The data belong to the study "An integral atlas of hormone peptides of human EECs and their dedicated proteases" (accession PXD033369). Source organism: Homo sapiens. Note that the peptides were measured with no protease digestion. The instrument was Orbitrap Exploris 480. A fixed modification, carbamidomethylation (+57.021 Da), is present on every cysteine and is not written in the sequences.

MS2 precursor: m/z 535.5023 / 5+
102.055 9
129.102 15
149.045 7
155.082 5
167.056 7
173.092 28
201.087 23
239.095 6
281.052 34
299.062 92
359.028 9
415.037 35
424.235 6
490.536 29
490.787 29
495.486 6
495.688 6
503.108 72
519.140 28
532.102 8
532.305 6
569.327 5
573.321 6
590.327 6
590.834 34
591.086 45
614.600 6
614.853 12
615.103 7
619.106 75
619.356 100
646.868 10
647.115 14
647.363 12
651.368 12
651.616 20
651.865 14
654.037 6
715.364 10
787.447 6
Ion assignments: 173.092: a2, 201.087: b2, 715.364: b7, 102.055: E immonium, 532.102: precursor-NH3^5, 787.447: y20+++, 532.305: precursor-NH3^5 isotope, 424.235: y7++, 590.327: y5, 573.321: y14+++, 495.486: y21^5, 495.688: y21^5 isotope
Putative peptide: AELSAKDLKEKKEKVEEKASRKE
Assignment confidence: strong
Theoretical neutral mass: 2672.4709 Da; Intensity explained: 14%; Cleavages seen: 6 of 22; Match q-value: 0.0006; From protein: Parathymosin (PTMS, P20962); Position in protein: 10-32; Residues the ladder does not order: A1-E2, S4-D7, L8-K9, E10-E16, E17-K18, A19-E23